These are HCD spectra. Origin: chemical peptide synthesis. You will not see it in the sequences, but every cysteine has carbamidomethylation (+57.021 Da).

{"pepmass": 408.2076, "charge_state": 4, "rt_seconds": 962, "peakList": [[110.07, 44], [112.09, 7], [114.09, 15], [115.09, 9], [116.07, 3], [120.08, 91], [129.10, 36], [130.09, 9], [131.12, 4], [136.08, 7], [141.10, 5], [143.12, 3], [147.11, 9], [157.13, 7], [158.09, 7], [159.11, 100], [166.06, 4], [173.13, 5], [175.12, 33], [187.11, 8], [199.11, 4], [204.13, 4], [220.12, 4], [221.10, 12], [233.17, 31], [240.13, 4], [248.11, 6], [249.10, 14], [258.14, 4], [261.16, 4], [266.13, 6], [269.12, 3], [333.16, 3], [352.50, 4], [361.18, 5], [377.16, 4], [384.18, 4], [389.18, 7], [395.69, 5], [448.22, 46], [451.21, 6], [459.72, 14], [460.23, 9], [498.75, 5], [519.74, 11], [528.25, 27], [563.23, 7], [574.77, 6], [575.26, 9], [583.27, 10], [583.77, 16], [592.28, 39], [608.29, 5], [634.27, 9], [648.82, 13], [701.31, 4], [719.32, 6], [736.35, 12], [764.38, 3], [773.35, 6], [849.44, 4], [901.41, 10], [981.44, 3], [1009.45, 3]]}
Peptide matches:
* SVFIQHQRADSGER | 99%
Calculated monoisotopic mass: 1628.8019 Da; Precursor mass error: -0.4 ppm; Explained intensity: 68%; Bonds covered: 10 of 13
Identified fragments: 159.11: a(2), 120.08: F immonium, 448.22: y(4), 110.07: H immonium, 592.28: y(10)++, 175.12: y(1), 233.17: internal-FI-CO, 528.25: y(9)++, 583.77: y(10)-NH3++, 459.72: y(8)++, 648.82: y(11)++, 519.74: y(9)-NH3++, 901.41: y(8)-NH3, 583.27: y(10)-H2O++, 634.27: y(6), 187.11: b(2), 112.09: R-NH3 immonium, 158.09: y(1)-NH3, 266.13: internal-QH, 773.35: y(7)-NH3, 451.21: y(8)-NH3++, 395.69: y(7)++, 361.18: y(3), 352.50: y(9)+++, 261.16: internal-FI